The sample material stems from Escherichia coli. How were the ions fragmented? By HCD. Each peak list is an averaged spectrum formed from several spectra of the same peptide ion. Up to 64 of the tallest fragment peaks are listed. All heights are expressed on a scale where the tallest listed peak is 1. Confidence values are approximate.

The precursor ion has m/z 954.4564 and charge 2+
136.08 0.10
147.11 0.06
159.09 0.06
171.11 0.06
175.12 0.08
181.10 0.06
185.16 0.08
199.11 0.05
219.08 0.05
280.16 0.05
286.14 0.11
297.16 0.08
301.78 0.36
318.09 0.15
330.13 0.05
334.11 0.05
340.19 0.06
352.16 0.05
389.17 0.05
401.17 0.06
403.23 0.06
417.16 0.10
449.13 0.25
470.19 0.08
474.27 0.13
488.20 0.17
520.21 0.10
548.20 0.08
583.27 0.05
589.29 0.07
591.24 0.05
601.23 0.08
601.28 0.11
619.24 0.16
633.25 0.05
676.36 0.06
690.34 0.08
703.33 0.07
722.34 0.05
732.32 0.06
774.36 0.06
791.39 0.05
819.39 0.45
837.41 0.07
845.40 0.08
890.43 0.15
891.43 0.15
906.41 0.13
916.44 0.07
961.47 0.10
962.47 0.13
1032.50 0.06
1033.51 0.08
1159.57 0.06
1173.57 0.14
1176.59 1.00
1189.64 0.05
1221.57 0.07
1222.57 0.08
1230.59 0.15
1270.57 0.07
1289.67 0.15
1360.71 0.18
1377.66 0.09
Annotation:
147.11,y(1)
171.11,internal VA
219.08,b(2)
286.14,internal DVA
318.09,internal SDD
330.13,internal DDV
334.11,b(3)
340.19,internal PLE
401.17,internal DDVA
403.23,y(4)
417.16,internal SDDV
449.13,b(4)
474.27,y(5)
520.21,a(5)
548.20,b(5)
589.29,y(6)
591.24,a(6)
601.23,b(6)-H2O
619.24,b(6)
690.34,y(7)
703.33,internal PLEFTD
732.32,b(7)
819.39,y(8)-H2O
837.41,y(8)
1159.57,y(11)-NH3
1176.59,y(11)
1289.67,y(12)
1360.71,y(13)
Best hit: MSDDVALPLEFTDAAANK (very strong)
Modifications: none | Organism: Escherichia coli